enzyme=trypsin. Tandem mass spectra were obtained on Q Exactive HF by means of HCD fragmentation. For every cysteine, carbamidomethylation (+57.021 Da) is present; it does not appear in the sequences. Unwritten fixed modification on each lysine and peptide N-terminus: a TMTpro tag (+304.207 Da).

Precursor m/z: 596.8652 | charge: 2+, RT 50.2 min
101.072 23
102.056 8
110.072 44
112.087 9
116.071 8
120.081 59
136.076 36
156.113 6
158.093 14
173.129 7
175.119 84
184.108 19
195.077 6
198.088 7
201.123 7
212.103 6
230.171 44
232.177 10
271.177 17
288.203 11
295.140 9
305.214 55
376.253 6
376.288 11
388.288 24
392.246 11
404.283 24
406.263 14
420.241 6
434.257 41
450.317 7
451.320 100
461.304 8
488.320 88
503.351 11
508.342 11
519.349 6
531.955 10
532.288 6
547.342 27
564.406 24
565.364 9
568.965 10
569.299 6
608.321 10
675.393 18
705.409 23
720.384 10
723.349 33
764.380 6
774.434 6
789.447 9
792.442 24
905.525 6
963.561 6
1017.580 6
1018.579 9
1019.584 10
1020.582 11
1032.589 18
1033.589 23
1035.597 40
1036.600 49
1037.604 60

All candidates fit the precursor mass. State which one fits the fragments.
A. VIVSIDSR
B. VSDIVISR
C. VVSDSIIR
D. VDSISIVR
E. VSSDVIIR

C, that is, VVSDSIIR. Looking at matched b and y ions, we get 3 for A, 3 for B, 9 for C, 3 for D and 6 for E.

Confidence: confident, 99%
Identified fragments: y4 = 488.320, y1 = 175.119, tag ion = 305.214, b5 = 792.442, b1 = 404.283, b4 = 705.409, y2-17 = 271.177, y1-17 = 158.093, y2 = 288.203, b2 = 503.351, a1 = 376.288, y7 = 789.447, R-17 immonium = 112.087, b5-18 = 774.434, b6 = 905.525